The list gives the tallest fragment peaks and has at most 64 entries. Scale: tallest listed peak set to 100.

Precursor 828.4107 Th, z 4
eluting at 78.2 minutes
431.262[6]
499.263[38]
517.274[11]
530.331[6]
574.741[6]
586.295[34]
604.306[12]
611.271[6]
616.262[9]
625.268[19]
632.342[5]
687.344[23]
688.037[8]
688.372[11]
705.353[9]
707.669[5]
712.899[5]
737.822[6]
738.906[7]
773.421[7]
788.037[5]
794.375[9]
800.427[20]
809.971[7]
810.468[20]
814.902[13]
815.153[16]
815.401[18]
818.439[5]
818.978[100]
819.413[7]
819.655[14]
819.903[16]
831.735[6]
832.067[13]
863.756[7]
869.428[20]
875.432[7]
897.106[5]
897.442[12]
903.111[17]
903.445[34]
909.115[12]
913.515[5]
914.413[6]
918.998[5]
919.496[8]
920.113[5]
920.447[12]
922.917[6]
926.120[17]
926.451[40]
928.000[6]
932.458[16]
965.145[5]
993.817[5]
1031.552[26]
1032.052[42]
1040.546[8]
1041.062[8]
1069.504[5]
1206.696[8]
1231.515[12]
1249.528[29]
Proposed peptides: none found
Neutral mass: 3309.614 Da

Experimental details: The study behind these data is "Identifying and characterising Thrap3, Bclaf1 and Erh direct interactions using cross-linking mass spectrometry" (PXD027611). Source species: Mus musculus. Conditions of this sample: strain: mouse embryonic stem cells; material: nuclear extract; treatment: DSSO cross-linking; extract: anti-ARID1A immunoprecipitation, high-pH reversed-phase fractionated. The proteins were cleaved with trypsin. Instrument: Orbitrap Fusion Lumos, CID.